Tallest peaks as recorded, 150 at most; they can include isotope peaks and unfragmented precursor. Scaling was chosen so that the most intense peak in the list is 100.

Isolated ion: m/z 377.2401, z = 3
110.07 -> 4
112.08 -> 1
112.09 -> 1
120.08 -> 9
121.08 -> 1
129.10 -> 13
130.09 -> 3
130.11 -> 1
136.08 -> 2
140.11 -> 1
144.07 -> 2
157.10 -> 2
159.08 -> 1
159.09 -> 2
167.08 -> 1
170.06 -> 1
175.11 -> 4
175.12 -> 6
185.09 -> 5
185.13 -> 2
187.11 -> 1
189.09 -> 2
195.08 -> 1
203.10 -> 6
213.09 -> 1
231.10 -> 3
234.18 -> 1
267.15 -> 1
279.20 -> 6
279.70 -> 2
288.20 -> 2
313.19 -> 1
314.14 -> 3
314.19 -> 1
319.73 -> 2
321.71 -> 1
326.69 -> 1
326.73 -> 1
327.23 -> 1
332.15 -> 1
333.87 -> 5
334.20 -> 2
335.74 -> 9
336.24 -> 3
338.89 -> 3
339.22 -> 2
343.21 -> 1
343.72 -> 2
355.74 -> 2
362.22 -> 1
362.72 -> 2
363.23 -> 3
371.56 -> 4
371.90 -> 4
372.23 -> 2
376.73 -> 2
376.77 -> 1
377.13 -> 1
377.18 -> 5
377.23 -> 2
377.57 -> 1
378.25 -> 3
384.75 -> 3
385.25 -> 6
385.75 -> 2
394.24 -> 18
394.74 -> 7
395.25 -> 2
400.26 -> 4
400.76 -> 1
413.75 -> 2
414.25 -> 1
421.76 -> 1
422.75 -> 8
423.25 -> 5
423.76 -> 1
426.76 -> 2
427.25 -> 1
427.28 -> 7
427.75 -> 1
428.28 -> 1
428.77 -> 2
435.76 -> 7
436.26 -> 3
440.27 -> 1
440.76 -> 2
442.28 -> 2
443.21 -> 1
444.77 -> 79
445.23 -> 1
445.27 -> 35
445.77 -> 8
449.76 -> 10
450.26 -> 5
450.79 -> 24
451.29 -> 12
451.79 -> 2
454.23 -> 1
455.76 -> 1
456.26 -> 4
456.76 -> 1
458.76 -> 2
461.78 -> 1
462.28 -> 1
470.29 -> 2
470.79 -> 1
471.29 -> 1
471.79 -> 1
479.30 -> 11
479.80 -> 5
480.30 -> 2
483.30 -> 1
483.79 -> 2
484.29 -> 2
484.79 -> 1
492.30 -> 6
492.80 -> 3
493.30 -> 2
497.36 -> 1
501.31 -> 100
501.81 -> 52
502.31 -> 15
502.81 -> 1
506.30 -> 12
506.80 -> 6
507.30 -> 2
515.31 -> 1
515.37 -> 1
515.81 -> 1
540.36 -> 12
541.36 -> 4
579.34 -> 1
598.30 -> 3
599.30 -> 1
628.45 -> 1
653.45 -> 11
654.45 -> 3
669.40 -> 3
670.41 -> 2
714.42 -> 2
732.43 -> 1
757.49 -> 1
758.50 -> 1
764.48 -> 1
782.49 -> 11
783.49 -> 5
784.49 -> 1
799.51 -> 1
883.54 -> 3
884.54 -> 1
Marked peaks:
y2 +RI 288.20
y4++ +IR 279.20
y5++ +L 335.74
y6 +E 799.51
y6++ 400.26
y7++ +T 450.79
y8++ +T 501.31
y3-NH3 427.28
y4-NH3 540.36
y5-NH3 653.45
y5-NH3++ 327.23
y6-NH3 782.49
y7-NH3 883.54
y7-NH3++ 442.28
y8-H2O++ 492.30
b3-H2O++ 157.10
b4-NH3 443.21
precursor-NH3+++ 371.56
internal TT-CO 175.11
internal TT-H2O 185.09
internal TT 203.10
internal TE-H2O 213.09
internal TE 231.10
internal TTE-H2O 314.14
internal TTE 332.15
internal TTEL 445.23
R-NH3 immonium 112.09
y4++ 13C 279.70
y5++ 13C 336.24
precursor-NH3+++ 13C 371.90
precursor-NH3+++ 13C2 372.23
y6++ 13C 400.76
y3-NH3 13C 428.28
y7++ 13C 451.29
y7++ 13C2 451.79
y8-H2O++ 13C 492.80
y8-H2O++ 13C2 493.30
y8++ 13C 501.81
y8++ 13C2 502.31
y8++ 13C3 502.81
y4-NH3 13C 541.36
y5-NH3 13C 654.45
y6-NH3 13C 783.49
y6-NH3 13C2 784.49
y7-NH3 13C 884.54
Likeliest peptide: KTTELIRRI, firm, 99%
Modifications: none
Formula: C49H92N16O14
Calculated mass: 1128.6979 Da
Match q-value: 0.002
Source protein: Transcription factor A, mitochondrial (TFAM, Q00059)
Position in protein: 76-84
Taxon: Homo sapiens
Neutral mass: 1128.698 Da

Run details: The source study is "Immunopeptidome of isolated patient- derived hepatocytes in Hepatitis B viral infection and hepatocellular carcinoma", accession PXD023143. The material is from Homo sapiens. Sample conditions: extract: HLA-I bound peptides (immunoprecipitation). Digestion: none; peptides measured without protease treatment. MS instrument: Orbitrap Fusion Lumos | fragmentation: HCD.